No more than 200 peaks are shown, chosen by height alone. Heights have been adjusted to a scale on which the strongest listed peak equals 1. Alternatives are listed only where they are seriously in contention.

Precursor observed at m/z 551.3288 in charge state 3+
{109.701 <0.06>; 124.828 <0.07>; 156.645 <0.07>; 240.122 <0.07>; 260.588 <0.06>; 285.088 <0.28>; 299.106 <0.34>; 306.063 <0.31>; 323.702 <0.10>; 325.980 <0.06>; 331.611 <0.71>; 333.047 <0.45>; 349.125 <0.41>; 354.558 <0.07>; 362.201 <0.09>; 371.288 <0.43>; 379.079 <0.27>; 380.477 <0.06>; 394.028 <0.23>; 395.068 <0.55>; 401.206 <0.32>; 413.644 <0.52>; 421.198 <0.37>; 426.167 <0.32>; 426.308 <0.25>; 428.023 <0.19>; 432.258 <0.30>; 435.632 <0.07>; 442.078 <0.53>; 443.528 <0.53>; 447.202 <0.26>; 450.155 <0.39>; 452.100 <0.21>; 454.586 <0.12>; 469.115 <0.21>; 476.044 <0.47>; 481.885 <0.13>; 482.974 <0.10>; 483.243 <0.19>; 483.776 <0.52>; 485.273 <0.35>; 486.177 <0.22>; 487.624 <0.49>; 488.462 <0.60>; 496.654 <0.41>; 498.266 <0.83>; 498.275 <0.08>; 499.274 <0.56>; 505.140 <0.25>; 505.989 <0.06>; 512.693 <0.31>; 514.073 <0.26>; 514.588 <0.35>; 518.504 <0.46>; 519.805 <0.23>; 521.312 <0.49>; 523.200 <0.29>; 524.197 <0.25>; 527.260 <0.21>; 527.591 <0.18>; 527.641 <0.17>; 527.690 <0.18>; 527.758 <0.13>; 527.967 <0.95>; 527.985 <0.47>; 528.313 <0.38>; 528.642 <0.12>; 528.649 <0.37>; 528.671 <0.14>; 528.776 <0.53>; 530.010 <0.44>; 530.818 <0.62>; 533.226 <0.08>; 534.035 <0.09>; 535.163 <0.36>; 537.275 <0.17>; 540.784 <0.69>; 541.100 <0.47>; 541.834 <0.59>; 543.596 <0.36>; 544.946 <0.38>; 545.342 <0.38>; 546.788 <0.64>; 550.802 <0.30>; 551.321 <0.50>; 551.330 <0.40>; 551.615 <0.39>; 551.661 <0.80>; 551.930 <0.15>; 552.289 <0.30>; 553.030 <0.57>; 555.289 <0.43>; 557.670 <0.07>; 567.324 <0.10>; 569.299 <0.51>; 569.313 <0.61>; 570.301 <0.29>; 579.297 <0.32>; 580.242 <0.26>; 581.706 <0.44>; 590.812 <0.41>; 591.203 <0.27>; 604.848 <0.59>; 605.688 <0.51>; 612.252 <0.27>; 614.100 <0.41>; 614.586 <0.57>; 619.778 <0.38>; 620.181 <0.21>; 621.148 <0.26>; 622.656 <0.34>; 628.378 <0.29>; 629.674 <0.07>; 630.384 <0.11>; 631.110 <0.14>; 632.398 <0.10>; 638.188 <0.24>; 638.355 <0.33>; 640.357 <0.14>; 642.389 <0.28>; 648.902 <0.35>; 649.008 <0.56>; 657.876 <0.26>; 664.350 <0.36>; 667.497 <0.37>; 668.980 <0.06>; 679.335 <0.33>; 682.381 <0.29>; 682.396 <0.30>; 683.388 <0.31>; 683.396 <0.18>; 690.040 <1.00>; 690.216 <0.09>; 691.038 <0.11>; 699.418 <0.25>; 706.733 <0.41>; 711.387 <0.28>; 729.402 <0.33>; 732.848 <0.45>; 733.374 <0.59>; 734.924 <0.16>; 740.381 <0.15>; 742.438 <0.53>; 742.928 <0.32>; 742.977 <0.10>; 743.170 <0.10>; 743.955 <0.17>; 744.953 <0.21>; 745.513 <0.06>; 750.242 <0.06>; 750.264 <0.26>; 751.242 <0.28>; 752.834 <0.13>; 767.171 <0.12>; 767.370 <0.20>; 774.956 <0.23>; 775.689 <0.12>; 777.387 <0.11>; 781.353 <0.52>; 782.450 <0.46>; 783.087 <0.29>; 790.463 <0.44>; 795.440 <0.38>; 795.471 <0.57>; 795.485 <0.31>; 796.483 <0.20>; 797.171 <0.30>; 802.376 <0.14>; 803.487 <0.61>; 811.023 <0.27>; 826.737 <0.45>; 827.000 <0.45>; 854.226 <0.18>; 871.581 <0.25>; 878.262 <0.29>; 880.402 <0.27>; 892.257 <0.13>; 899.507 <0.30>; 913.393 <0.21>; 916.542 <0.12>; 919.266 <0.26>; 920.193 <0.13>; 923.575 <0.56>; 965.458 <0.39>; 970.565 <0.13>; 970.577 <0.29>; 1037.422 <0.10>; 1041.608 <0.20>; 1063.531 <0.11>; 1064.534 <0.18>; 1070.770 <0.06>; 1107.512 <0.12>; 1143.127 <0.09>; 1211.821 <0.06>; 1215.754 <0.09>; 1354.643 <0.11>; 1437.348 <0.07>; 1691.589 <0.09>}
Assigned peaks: y4 498.27, y5 +A 569.30, y6 +I 682.38, y7 +I 795.47, y8 +K 923.58, y13^2 742.44, y14^3 +P 527.64, b7 729.40, b9 +KI 970.58, y14-17^2 782.45, b7-18 711.39, precursor^3 551.32, y4+i 499.27, y5+i 570.30
Peptide call: APSTMKIKIIAPPER [90%]
Modified residues: none
Chemical formula: C74H130N20O20S
Calculated monoisotopic mass: 1650.9491 Da
Precursor error: +9.4 ppm
Matched intensity: 10%
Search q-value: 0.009
Measured neutral mass: 1650.965 Da

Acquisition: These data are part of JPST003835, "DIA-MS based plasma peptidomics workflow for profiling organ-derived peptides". The origin of the sample is Mus musculus. Experimental condition: material: liver; extract: endogenous peptide extract. There was no protease digestion in this experiment. The instrument used was timsTOF HT.